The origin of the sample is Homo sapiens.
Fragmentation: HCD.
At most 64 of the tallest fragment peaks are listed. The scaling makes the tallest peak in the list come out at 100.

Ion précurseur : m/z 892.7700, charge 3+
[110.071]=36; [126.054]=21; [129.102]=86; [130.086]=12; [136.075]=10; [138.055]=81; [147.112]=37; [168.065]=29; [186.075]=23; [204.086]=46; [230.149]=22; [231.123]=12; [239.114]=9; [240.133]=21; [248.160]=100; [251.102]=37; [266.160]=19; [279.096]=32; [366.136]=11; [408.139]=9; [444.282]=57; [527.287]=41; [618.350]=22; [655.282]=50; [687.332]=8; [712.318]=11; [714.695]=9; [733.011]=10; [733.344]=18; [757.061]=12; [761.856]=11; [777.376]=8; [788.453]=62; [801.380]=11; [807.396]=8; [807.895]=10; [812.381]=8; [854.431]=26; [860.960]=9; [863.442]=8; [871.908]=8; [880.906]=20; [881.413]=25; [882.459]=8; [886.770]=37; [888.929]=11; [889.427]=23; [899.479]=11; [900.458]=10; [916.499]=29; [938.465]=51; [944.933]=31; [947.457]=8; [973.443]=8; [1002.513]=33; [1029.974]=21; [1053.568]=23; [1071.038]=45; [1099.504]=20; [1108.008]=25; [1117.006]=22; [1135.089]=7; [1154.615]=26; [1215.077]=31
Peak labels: 248.160 is y2 | 129.102 is y1-H2O | 788.453 is y8 | 444.282 is y4 | 938.465 is y17++ | 655.282 is b5-H2O | 1071.038 is y19++ | 527.287 is y10++ | 886.770 is parent-H2O+++ | 251.102 is a2 | 147.112 is y1 | 110.071 is immonium H | 1002.513 is y18++ | 279.096 is b2 | 944.933 is b15++ | 1215.077 is b21++ | 916.499 is y9 | 1154.615 is y11 | 854.431 is y22+++ | 881.413 is b14++ isotope | 1108.008 is b19-H2O++ | 1053.568 is y10 | 618.350 is y6 | 230.149 is y2-H2O | 1117.006 is b19++ | 1029.974 is b17++ | 880.906 is b14++ | 266.160 is y5++ | 130.086 is y1-NH3 | 757.061 is y20+++ | 899.479 is y9-NH3 | 712.318 is b11++ | 761.856 is b12++ | 801.380 is b6 | 888.929 is y16++ | 136.075 is immonium Y | 807.895 is y15++ isotope | 900.458 is b7 | 239.114 is internal TH | 408.139 is b3 | 807.396 is y15++ | 812.381 is b13++ | 871.908 is b14-H2O++ | 973.443 is b16++ | 1135.089 is y20++
Likeliest peptide: DYEKHKVYAC[Carbamidomethyl]EVTHQGLSSPVTK, 0.90
PTMs: carbamidomethylation on C10 | Calculated monoisotopic mass: 2675.3014 Da | Error: -4.9 ppm | Intensity explained: 76% | Bonds covered: 19 of 22